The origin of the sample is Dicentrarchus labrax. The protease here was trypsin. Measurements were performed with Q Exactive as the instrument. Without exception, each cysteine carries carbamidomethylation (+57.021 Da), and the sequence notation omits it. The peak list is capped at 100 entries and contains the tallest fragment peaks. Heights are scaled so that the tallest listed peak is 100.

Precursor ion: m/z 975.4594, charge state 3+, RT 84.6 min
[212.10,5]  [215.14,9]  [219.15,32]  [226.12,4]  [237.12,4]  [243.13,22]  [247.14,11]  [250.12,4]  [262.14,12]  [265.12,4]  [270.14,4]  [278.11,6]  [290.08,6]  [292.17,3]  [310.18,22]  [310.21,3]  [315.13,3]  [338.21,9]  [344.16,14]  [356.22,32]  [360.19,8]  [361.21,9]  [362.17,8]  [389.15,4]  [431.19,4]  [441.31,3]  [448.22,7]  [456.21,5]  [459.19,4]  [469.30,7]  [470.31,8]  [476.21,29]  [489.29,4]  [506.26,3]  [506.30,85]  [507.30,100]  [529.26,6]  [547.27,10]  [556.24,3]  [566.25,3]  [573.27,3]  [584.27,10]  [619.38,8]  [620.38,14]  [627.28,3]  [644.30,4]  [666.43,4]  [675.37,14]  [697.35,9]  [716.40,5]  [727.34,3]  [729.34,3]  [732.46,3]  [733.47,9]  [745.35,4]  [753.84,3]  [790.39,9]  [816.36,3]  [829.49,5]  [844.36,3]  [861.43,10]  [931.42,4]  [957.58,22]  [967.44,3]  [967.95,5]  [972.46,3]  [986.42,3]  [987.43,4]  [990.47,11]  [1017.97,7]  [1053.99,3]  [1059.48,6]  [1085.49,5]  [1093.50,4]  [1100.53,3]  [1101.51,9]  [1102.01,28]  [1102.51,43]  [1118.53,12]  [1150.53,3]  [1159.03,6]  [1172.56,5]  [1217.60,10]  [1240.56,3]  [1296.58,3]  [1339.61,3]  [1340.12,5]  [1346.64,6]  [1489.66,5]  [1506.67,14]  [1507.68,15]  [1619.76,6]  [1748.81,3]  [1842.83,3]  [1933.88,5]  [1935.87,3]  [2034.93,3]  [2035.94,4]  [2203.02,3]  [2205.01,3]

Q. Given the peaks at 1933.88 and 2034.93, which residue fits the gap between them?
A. Taking the difference yields 101.05, in agreement with threonine (T), residue mass 101.05.

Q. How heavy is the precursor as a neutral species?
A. 2923.356 Da; that is (m/z − 1.00728) times 3.

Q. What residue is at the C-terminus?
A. That is lysine (K).

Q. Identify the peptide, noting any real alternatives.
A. VFPTYNPATGEQICEVQEADKADVDK
Posterior probability: 0.99
Other candidates: none in contention

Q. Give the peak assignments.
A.
ion	m/z
y2	262.14
y3	361.21
y5	547.27
y6	675.37
y7	790.39
y8	861.43
y9	990.47
y10	1118.53
y11	1217.60
y12	1346.64
y13	1506.67
y13 2+	753.84
y14	1619.76
y17	1933.88
y17 2+	967.44
y18	2034.93
y18 2+	1017.97
y20	2203.02
y20 2+	1102.01
y21 2+	1159.03
y22 2+	1240.56
y24 2+	1339.61
b2	247.14
y5-H2O	529.26
y9-H2O	972.46
y10-H2O	1100.53
y10-NH3	1101.51
y13-NH3	1489.66
y20-NH3 2+	1093.50
a2	219.15
internal PAT	270.14
internal GEQ	315.13
internal PTY-H2O	344.16
internal PTY	362.17
internal CEV	389.15
internal PATGE	456.21
internal PTYN	476.21
internal PTYNP	573.27
internal PATGEQ	584.27
internal PTYNPA	644.30
y17 2+ 13C	967.95
y20 2+ 13C	1102.51
y24 2+ 13C	1340.12
y13 13C	1507.68
y18 13C	2035.94

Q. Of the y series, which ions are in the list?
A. y2, y3, y5, y6, y7, y8, y9, y10, y11, y12, y13, y14, y17, y18, y20, y21, y22 and y24.

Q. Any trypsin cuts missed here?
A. Yes: after K21 (1 in all).